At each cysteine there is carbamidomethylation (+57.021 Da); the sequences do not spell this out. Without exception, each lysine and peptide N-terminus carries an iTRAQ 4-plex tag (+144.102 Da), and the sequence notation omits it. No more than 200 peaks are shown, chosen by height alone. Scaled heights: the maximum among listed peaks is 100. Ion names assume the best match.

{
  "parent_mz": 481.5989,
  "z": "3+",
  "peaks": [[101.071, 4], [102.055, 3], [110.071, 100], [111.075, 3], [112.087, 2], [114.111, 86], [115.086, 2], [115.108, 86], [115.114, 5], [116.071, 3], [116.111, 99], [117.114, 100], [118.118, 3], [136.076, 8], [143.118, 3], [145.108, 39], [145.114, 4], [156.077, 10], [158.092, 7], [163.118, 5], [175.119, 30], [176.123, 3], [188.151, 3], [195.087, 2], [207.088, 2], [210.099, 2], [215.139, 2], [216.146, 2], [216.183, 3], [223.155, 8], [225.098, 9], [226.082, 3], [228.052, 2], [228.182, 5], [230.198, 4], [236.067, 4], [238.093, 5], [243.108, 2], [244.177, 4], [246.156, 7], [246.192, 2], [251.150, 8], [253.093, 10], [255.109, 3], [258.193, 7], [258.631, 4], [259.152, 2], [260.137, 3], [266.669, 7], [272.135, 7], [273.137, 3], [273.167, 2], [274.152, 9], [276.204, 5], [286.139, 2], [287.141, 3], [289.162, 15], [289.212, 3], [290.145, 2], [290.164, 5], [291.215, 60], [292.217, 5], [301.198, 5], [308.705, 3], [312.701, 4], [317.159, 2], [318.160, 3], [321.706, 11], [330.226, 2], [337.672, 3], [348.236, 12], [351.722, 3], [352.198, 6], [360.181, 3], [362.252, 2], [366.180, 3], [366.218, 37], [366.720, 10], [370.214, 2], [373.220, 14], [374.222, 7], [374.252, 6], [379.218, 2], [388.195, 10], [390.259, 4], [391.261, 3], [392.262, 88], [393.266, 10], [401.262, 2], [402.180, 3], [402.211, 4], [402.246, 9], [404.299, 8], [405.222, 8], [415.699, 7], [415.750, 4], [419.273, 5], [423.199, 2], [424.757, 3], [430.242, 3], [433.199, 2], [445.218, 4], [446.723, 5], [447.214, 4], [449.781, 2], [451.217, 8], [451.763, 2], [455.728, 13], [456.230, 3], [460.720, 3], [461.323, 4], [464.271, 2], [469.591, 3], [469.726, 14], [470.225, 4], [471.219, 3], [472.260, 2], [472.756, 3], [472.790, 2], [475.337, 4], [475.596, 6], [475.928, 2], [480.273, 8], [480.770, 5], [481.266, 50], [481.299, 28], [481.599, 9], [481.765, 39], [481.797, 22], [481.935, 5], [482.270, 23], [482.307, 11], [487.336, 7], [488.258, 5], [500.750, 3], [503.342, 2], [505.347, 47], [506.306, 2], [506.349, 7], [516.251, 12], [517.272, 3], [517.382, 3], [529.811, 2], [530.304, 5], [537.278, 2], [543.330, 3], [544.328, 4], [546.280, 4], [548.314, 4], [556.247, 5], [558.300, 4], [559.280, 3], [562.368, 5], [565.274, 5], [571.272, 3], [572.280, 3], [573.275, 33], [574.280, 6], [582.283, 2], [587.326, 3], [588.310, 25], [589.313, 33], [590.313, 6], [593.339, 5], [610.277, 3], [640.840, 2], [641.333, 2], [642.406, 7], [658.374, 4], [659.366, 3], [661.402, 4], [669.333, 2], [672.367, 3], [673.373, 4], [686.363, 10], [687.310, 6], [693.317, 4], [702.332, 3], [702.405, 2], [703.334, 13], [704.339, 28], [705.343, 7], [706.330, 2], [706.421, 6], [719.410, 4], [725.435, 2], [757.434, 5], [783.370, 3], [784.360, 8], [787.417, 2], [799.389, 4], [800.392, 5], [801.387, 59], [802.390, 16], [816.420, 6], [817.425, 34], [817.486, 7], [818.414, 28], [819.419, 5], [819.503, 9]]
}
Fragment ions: imm Q at 101.071, imm E at 102.055, imm H at 110.071, imm H iso1 at 111.075, reporter at 114.111, reporter at 115.108, reporter at 115.114, reporter at 116.111, reporter at 117.114, reporter iso1 at 118.118, cleaved tag at 145.108, internal-LT at 215.139, internal-HL-CO at 223.155, internal-DH-CO at 225.098, internal-NQ at 243.108, a1 at 246.156, internal-HL at 251.150, internal-DH at 253.093, b1 at 274.152, internal-GLD at 286.139, y1 at 291.215, y1 iso1 at 292.217, y4-H2O²⁺ at 312.701, y4²⁺ at 321.706, internal-HLT at 352.198, internal-LDH at 366.180, y5-H2O²⁺ at 370.214, y2-H2O at 374.252, y5²⁺ at 379.218, b2 at 388.195, y2 at 392.262, y2 iso1 at 393.266, internal-GLDH at 423.199, b7-H2O²⁺ at 460.720, y7²⁺ at 464.271, b7²⁺ at 469.726, b7²⁺ iso1 at 470.225, prec-H2O³⁺ at 475.596, prec-H2O³⁺ iso1 at 475.928, prec³⁺ at 481.599, prec³⁺ iso1 at 481.935, y3-H2O at 487.336, a3 at 488.258, y3 at 505.347, y3 iso1 at 506.349, b3 at 516.251, b4-NH3 at 556.247, b4 at 573.275, b4 iso1 at 574.280, y4 at 642.406, b5-NH3 at 669.333, b5 at 686.363, y5 at 757.434, b6-H2O at 783.370, b6-NH3 at 784.360, b6 at 801.387, b6 iso1 at 802.390
Top hit: ENQGLDHLTK (0.99)
Chemical formula: C56[13C]6H103N17[15N]2O20
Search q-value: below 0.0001
Source protein: Armadillo repeat-containing protein 3 (Armc3, A2AU72)
Location: 230-239
Neutral mass: 1441.775 Da

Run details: The sample is from Mus musculus. Experimental condition: material: sperm; itraq mix: Cmtm4 knockout and wild type. Protein digestion was performed with trypsin. Run on Q Exactive.